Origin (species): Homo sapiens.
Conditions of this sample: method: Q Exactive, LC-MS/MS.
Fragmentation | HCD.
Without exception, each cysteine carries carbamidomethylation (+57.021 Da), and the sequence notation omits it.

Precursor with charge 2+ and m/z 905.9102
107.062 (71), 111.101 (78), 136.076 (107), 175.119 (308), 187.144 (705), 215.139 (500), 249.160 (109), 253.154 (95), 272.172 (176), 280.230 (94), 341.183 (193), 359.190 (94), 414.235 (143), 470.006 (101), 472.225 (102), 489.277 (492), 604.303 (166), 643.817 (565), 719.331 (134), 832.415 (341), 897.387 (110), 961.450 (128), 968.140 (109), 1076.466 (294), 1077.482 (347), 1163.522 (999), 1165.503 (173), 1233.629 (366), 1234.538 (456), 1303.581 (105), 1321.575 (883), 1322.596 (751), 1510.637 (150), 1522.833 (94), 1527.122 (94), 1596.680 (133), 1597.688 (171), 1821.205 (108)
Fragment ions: {"y10": 1163.522, "y12": 1321.575, "a2": 187.144, "b2": 215.139, "y4": 489.277, "y11": 1234.538, "y7": 832.415, "y1": 175.119, "y9": 1076.466, "b4-H2O": 341.183, "y15 M+1": 1597.688, "y5": 604.303, "y6": 719.331, "y15": 1596.680, "y8": 961.450, "precursor-NH3++": 897.387, "y12-H2O": 1303.581, "b5-H2O": 472.225, "b4": 359.190}
Peptide call: TLSGMSASDELDDSQVR (very strong, 99%)
Calculated mass: 1809.8051 Da; Protein match: Vacuolar protein sorting-associated protein 28 homolog (VPS28, Q9UK41); Location: 186-202; Organism: Homo sapiens